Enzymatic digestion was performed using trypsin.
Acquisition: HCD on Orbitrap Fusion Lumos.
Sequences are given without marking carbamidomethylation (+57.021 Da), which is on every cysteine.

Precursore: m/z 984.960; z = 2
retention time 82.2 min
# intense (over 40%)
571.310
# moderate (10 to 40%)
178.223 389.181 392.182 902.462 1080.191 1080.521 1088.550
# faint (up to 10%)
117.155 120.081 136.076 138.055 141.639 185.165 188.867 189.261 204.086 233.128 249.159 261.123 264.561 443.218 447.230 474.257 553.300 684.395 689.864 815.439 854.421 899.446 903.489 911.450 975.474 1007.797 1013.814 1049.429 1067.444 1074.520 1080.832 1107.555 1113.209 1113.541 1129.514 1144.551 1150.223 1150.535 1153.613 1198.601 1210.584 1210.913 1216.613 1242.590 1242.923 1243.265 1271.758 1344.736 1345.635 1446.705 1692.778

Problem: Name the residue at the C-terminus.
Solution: Lysine, i.e. K.

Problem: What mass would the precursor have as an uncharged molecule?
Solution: (m/z − 1.00728) × 2 = 1967.905 Da.

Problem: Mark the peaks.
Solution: y5 = 571.31, y9 = 1088.55, y8 = 902.46, b3 = 392.18, y11 = 1345.64, y5-18 = 553.30, a2 = 249.16, y6 = 684.40, y10 = 1216.61, y12 = 1446.71, Y immonium = 136.08, y4 = 474.26, y7 = 815.44, b8 = 1067.44, y8-17^2 = 443.22, y14 = 1692.78, y10-18 = 1198.60, b8-18 = 1049.43

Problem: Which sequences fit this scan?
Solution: YLDMTEQWSMLPPETK
ID confidence: 99%

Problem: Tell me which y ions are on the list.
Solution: y4, y5, y6, y7, y8, y9, y10, y11, y12 and y14.

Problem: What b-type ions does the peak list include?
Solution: b3 and b8.